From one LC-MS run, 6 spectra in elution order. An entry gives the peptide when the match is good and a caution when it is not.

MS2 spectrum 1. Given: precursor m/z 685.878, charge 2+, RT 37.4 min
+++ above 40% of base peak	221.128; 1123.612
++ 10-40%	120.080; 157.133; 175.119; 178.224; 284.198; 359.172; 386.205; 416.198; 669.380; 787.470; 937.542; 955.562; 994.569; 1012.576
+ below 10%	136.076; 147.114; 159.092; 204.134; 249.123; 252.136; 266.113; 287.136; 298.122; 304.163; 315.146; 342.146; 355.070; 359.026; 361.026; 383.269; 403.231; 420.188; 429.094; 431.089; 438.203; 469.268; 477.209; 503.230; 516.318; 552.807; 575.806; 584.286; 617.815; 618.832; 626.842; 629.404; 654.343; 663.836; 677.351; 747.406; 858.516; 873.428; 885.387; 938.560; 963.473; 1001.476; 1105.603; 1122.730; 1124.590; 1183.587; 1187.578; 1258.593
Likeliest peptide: T[Dehydrated]FQGPATGLIVER
Conf.: likely, 65%
Peak annotations: 1123.612 -> y11-17 | 955.562 -> y9 | 175.119 -> y1 | 1012.576 -> y10 | 787.470 -> y7 | 994.569 -> y10-18 | 359.172 -> b3 | 120.080 -> imm F | 284.198 -> internal-GLI | 386.205 -> y3-17 | 937.542 -> y9-18 | 416.198 -> b4 | 516.318 -> y4 | 287.136 -> y2-17 | 403.231 -> y3 | 304.163 -> y2 | 858.516 -> y8 | 629.404 -> y5 | 383.269 -> internal-GLIV | 342.146 -> b3-17 | 584.286 -> b6

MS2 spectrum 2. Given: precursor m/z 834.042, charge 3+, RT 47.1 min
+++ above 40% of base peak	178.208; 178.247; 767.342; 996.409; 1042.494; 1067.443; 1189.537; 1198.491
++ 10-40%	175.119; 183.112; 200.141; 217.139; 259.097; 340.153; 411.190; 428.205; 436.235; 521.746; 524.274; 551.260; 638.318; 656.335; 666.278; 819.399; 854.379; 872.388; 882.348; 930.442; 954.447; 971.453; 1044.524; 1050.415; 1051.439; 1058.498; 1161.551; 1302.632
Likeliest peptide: EGGVDRQ[Deamidated]EVAFLMANDTDDFNR
Conf.: probable, 90%
PTMs: deamidation on Q7
Calculated monoisotopic mass: 2499.0972 Da
Explained intensity: 59%
Order taken from the database: E1-E8, F20-N21
Peak annotations: 1189.537 -> b11 | 1042.494 -> b10 | 1067.443 -> y9 | 996.409 -> y8 | 767.342 -> y6 | 1198.491 -> y10 | 1302.632 -> b12 | 175.119 -> y1 | 551.260 -> y4 | 971.453 -> b9 | 882.348 -> y7 | 666.278 -> y5 | 1050.415 -> y9-17 | 854.379 -> b8-18 | 872.388 -> b8 | 521.746 -> b10^2 | 436.235 -> y3

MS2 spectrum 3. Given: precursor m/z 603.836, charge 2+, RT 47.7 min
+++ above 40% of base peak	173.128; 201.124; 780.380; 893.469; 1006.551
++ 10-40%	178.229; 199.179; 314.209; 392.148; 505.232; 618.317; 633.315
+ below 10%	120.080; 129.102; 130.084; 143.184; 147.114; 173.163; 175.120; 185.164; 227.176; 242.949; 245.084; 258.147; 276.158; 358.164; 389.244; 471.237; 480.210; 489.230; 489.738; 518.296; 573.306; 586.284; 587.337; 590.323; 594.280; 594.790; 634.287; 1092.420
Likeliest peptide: TVILFDEIEK
Conf.: confident, 99%
PTMs: none
Calculated monoisotopic mass: 1205.6544 Da
Explained intensity: 73%
Termini: one end was not made by the enzyme
Order taken from the database: T1-V2, D6-E7
Peak annotations: 173.128 -> a2 | 1006.551 -> y8 | 201.124 -> b2 | 893.469 -> y7 | 780.380 -> y6 | 314.209 -> b3 | 633.315 -> y5 | 505.232 -> internal-LFDE | 392.148 -> internal-FDE | 276.158 -> y2 | 389.244 -> y3 | 227.176 -> internal-IL | 358.164 -> internal-DEI | 129.102 -> y1-18 | 258.147 -> y2-18 | 120.080 -> imm F | 147.114 -> y1 | 130.084 -> y1-17

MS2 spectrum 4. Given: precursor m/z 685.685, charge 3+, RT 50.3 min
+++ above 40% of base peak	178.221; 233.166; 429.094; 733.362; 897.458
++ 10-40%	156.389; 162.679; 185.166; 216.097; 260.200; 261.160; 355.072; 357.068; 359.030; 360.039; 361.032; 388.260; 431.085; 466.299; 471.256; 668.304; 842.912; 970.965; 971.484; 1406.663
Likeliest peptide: IFTNLYGDRDWGLDGALK as its M+1 isotope
Conf.: probable, 90%
PTMs: none
Calculated monoisotopic mass: 2053.0269 Da
Explained intensity: 34%
Order taken from the database: T3-L5, Y6-D14, G15-A16, L17-K18
Peak annotations: 897.458 -> y16^2 | 233.166 -> a2 | 733.362 -> y13^2 | 970.965 -> y17^2 | 388.260 -> y4 | 261.160 -> b2 | 260.200 -> y2

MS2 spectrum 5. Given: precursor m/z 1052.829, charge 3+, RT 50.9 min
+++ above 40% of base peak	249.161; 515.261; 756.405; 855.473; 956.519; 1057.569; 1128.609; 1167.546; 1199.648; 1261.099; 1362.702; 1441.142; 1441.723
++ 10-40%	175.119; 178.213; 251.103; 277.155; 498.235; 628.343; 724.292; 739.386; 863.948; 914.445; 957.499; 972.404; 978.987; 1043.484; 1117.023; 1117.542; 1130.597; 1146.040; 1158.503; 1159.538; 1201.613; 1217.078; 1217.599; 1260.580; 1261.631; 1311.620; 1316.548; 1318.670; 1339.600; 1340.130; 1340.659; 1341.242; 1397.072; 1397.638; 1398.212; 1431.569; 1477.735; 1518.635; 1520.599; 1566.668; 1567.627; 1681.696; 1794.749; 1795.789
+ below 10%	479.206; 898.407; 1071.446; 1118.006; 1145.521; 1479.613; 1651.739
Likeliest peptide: LYSDGTSVTFEETGGIDYAATTVQLPGGER and a sodium ion in place of a proton (+21.982 Da), position not fixed by the fragments
Conf.: probable, 90%
Peak annotations: 515.261 -> y5 | 1128.609 -> y11 | 1057.569 -> y10 | 756.405 -> y7 | 1167.546 -> y22^2 | 249.161 -> a2 | 956.519 -> y9 | 855.473 -> y8 | 1362.702 -> y13 | 1199.648 -> y12 | 1260.580 -> y24^2 | 628.343 -> y6 | 277.155 -> b2 | 1117.023 -> y21^2 | 1477.735 -> y14 | 1217.078 -> y23^2 | 1566.668 -> b15 | 498.235 -> y5-17 | 1043.484 -> y20^2 | 175.119 -> y1 | 1794.749 -> b17 | 739.386 -> y7-17 | 251.103 -> internal-YS | 479.206 -> b4

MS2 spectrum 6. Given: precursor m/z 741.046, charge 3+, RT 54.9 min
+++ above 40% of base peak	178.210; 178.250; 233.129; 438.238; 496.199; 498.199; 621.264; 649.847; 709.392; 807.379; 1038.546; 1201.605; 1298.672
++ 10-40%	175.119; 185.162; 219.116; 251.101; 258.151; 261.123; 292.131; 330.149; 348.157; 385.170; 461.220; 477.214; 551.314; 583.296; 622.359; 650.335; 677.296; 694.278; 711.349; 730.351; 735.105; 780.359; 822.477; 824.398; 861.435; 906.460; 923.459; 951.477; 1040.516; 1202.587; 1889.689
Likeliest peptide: FPSQ[Deamidated]SYLVPYSELSAIYQK
Conf.: likely, 75%
Next best: FPSQSYLVPYSELSAIYQK as its M+1 isotope - unlikely, 15%
Peak annotations (top candidate): 1038.546 -> y9 | 1298.672 -> y11 | 709.392 -> y6 | 438.238 -> y3 | 649.847 -> y11^2 | 1201.605 -> y10 | 822.477 -> y7 | 622.359 -> y5 | 824.398 -> b7 | 551.314 -> y4 | 258.151 -> y2-17 | 330.149 -> internal-PYS-18 | 348.157 -> internal-PYS | 694.278 -> b6-17 | 923.459 -> b8

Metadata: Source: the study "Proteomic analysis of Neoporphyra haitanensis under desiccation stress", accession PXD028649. Organism: Pyropia haitanensis. The study asks how the intertidal red alga Neoporphyra haitanensis responds at the protein level to desiccation and rehydration cycling. Thalli were air-dried to set relative water contents and then rehydrated. These runs compare fully hydrated thalli with thalli dried to 5% relative water content, using label-free proteomics. Experimental condition: material: thalli; treatment: hydrated (control). Digestion protease: trypsin. The spectra come from Orbitrap Fusion Lumos, and fragmentation was by HCD.